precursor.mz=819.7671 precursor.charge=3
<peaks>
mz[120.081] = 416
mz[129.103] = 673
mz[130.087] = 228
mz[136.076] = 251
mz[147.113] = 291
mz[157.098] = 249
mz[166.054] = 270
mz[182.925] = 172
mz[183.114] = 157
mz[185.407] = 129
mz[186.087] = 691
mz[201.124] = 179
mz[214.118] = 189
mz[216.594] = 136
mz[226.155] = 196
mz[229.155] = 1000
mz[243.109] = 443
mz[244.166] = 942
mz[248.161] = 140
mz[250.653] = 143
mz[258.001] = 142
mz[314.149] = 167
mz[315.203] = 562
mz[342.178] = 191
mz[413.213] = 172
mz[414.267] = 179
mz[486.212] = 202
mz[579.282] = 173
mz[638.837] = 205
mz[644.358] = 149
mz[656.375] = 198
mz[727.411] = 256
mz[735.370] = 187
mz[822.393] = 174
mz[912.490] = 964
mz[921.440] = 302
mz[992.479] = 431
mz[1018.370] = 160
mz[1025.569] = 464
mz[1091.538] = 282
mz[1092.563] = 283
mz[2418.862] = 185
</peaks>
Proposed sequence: GVNVEHVADAVNAGVLGQANQVAPK
Assignment confidence: almost certain
Calculated monoisotopic mass: 2456.2772 Da
Precursor mass error: +0.9 ppm
Specificity: one end was not made by the enzyme
Identified fragments: 129.103 a2, 130.087 y1-NH3, 147.113 y1, 157.098 b2, 186.087 internal-NA, 214.118 internal-VN, 226.155 y2-H2O, 243.109 internal-NQ, 244.166 y2, 314.149 internal-QAN, 315.203 y3, 342.178 internal-NQV, 413.213 internal-ANQV, 414.267 y4, 656.375 y6, 727.411 y7, 735.370 b7, 912.490 y9, 921.440 b9, 992.479 b10, 1025.569 y10, 1091.538 b11

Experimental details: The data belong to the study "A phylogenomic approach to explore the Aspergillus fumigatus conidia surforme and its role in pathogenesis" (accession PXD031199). Recorded for this sample: material: conidial surface peptides (trypsin shaving); medium: potato dextrose agar. enzyme=trypsin. Run on Q Exactive HF.